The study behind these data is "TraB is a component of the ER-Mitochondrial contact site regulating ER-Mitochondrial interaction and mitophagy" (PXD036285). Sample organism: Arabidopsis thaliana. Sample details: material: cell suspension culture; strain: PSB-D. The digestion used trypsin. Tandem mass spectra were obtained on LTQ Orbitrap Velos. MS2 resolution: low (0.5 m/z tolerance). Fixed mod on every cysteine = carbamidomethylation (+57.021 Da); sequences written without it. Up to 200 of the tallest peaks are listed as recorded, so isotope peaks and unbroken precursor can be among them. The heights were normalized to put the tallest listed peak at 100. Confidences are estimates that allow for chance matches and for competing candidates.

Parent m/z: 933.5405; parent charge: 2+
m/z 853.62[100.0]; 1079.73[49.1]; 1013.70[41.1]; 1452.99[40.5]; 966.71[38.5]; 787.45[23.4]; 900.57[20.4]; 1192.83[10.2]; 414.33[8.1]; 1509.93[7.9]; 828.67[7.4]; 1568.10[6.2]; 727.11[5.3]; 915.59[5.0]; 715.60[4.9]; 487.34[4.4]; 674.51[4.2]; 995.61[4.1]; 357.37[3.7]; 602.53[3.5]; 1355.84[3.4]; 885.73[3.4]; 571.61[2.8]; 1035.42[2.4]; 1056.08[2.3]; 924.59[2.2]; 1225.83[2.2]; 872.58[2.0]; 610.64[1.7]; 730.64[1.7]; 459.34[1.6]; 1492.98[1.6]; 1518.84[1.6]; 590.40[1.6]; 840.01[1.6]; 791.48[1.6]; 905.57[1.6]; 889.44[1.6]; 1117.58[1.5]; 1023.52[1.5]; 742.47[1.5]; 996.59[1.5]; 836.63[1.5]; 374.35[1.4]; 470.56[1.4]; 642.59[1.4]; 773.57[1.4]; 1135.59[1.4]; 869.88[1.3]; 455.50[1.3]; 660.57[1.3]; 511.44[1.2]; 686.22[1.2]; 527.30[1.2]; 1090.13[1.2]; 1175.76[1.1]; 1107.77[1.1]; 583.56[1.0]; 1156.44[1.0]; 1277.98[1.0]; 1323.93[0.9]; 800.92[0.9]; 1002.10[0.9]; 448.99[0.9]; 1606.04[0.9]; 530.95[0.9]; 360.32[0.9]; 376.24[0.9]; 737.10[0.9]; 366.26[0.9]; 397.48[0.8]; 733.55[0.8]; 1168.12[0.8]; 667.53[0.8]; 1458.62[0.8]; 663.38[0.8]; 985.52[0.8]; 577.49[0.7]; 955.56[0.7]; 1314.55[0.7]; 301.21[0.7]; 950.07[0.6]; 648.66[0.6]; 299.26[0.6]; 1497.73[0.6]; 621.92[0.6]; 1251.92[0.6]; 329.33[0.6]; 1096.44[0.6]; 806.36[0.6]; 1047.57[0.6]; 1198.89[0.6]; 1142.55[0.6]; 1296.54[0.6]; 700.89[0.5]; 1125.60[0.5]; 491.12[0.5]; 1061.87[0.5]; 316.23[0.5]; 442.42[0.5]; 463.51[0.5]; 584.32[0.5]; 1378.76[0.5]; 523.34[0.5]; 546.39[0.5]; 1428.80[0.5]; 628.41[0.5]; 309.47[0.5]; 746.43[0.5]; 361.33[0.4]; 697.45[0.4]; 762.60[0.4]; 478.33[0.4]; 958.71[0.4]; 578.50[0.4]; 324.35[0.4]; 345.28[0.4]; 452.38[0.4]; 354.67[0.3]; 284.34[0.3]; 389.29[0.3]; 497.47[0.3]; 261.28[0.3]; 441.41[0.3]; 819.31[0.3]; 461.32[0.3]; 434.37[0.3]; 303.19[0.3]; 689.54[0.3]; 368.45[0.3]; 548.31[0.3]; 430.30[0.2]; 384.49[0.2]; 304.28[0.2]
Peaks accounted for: [(357.37, "y3"), (571.61, "y5"), (853.62, "y8"), (966.71, "y9"), (1079.73, "y10"), (1192.83, "y11"), (1355.84, "y12"), (1452.99, "y13"), (727.11, "y13++"), (1568.10, "y14"), (414.33, "b4"), (674.51, "b6"), (787.45, "b7"), (900.57, "b8"), (1013.70, "b9"), (1509.93, "b14"), (995.61, "b9-H2O"), (872.58, "a8"), (924.59, "parent-H2O++"), (996.59, "b9-H2O isotope")]
Interpretation: LGQDPYILIPNATLPLK (0.99)
PTMs: none | Monoisotopic mass: 1865.0662 Da | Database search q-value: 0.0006 | Precursor neutral mass: 1865.066 Da